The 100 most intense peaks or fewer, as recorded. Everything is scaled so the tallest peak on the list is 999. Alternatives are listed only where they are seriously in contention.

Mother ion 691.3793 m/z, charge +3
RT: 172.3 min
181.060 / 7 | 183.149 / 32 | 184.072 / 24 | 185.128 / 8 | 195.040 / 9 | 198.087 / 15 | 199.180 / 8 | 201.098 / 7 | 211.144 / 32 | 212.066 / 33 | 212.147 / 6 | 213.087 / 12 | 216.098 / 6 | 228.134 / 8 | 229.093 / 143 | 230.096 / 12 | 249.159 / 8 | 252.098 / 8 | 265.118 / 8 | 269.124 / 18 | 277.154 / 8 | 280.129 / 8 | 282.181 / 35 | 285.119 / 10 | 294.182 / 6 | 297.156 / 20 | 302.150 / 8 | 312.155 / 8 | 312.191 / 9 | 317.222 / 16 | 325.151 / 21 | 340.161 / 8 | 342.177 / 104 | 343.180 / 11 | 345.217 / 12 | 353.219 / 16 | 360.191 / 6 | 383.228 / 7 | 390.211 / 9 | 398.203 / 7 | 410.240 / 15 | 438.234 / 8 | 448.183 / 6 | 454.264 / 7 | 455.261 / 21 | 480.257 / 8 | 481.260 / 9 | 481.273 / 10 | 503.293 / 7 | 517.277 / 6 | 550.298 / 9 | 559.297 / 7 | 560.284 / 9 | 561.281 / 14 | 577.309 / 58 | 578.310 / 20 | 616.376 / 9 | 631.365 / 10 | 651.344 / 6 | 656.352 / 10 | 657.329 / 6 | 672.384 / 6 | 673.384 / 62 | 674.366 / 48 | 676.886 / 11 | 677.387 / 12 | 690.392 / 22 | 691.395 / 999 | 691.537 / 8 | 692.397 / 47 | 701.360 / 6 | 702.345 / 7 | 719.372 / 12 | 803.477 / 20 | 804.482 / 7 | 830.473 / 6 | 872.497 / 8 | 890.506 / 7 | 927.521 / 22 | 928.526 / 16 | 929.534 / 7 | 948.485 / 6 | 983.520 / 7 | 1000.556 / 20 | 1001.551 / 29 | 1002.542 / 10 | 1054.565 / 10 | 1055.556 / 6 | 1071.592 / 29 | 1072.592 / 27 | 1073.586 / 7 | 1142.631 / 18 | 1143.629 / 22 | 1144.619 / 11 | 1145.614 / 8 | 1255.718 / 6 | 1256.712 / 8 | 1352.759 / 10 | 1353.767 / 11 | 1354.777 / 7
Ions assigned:
- y4, 480.257
- y5, 577.309
- y7, 803.477
- y8, 890.506
- y9, 1001.551
- y11, 1143.629
- y12, 1256.712
- y13, 1353.767
- y13²⁺, 677.387
- b2, 229.093
- b3, 342.177
- b4, 455.261
- b6, 719.372
- b9, 1000.556
- b10, 1071.592
- y5-H2O, 559.297
- y5-NH3, 560.284
- y6-H2O, 672.384
- y8-H2O, 872.497
- b2-NH3, 212.066
- b3-NH3, 325.151
- b4-NH3, 438.234
- b6-H2O, 701.360
- b6-NH3, 702.345
- b9-NH3, 983.520
- b10-NH3, 1054.565
- a2, 201.098
- internal PL-CO, 183.149
- internal LA, 185.128
- internal PL, 211.144
- internal NI, 228.134
- internal IY-CO, 249.159
- internal YT, 265.118
- internal IY, 277.154
- internal PLA, 282.181
- internal TPL-H2O, 294.182
- internal PGF, 302.150
- internal Q(-nh3)SI, 312.155
- internal TPL, 312.191
- internal PLAA, 353.219
- internal TPLA, 383.228
- internal PL M+1, 212.147
- b2 M+1, 230.096
- b3 M+1, 343.180
- y5 M+1, 578.310
- y7 M+1, 804.482
- b10 M+1, 1072.592
- b10 M+2, 1073.586
- y13 M+1, 1354.777
Ranking:
* NNIIYTPLAAQ(-nh3)SILPGFTR (confidence 70%)

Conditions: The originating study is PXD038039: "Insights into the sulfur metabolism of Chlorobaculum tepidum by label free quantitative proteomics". The biological source of the sample is Chlorobaculum tepidum TLS. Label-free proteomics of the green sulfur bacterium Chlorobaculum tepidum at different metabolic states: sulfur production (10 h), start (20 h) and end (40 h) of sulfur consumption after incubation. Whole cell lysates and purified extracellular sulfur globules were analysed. Experimental condition: material: whole cell lysate; time: 40 hours post incubation. Digestion: trypsin. Fragmentation mode: HCD.